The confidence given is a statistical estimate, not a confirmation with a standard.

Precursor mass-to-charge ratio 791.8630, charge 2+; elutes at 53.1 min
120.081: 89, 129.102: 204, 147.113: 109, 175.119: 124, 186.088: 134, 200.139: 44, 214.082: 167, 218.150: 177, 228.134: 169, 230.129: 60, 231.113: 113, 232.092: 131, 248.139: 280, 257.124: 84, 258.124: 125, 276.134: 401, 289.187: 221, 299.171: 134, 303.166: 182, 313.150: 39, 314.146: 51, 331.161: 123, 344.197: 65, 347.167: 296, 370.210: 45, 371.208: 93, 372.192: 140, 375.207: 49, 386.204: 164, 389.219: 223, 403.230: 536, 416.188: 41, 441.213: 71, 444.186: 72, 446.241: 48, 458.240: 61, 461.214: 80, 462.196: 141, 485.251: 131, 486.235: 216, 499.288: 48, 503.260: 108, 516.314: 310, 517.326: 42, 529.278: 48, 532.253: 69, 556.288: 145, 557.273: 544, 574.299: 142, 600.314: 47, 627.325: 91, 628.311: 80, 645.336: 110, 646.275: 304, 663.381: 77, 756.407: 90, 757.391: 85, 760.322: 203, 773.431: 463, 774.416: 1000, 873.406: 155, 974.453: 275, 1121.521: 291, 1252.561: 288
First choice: SSGVMFTLNPSN(+0.98)GDR, fair
Precursor neutral mass: 1581.711 Da
Matched peaks:
175.119	y1
347.167	y3
646.275	y6
760.322	y7
873.406	y8
974.453	y9
1252.561	y11
232.092	b3
331.161	b4
1121.521	b11
214.082	b3-H2O
313.150	b4-H2O
444.186	b5-H2O
303.166	a4
120.081	immonium F

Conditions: Conditions of this sample: organism: Metallosphaera javensis; material: whole cells; treatment: none (host monoculture). The peptides result from digestion with trypsin. Acquired on Orbitrap Exploris 480 with HCD.